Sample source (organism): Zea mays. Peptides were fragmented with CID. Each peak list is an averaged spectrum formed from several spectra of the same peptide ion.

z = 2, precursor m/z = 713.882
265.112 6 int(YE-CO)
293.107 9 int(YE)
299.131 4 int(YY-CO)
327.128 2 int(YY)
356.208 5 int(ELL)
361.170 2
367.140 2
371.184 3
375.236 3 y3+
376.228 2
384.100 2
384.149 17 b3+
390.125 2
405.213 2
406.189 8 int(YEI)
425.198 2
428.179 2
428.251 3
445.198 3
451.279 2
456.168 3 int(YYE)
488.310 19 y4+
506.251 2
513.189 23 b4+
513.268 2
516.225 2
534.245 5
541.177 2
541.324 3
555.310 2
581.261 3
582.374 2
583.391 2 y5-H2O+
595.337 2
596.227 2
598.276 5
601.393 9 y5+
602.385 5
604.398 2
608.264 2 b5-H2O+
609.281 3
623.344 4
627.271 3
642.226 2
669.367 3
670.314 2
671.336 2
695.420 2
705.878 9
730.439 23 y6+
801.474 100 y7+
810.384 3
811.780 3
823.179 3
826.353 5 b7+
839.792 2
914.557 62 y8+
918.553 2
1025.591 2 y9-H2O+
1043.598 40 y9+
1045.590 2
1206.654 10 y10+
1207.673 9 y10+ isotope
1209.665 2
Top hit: GYYEIAELLLSR
Confidence: 99%
Modifications: none | Monoisotopic mass: 1425.7504 Da | Residues whose order the peaks leave open: G1-Y2, L10-R12